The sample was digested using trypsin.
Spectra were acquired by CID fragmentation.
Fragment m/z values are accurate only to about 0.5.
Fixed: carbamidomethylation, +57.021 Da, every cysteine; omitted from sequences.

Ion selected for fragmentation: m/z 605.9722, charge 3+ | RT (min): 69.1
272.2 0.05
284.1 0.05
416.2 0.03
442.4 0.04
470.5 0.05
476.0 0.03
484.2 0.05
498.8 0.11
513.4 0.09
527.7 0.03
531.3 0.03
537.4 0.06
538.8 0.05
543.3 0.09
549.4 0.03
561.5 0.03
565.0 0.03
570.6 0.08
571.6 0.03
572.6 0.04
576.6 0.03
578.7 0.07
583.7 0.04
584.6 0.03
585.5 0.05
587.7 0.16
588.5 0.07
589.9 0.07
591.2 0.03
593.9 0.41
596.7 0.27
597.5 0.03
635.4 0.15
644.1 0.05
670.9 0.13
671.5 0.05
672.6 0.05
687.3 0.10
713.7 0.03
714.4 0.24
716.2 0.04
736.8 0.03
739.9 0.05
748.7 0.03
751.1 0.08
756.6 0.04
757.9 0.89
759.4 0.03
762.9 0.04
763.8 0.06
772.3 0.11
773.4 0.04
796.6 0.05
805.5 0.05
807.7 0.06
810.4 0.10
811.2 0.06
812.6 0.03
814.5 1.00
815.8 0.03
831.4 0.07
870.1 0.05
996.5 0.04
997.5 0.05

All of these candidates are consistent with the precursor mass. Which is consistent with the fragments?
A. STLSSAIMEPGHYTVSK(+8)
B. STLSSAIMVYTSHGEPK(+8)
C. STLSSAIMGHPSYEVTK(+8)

The answer is C.

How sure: 99%
Identified fragments:
ion	m/z
b3-H2O	284.1
y9²⁺	513.4
y15³⁺	543.3
y10²⁺	578.7
y11²⁺	635.4
y12²⁺	670.9
y13²⁺	714.4
y14²⁺	757.9
b15-H2O²⁺ or b15-NH3²⁺	772.3
y15²⁺	814.5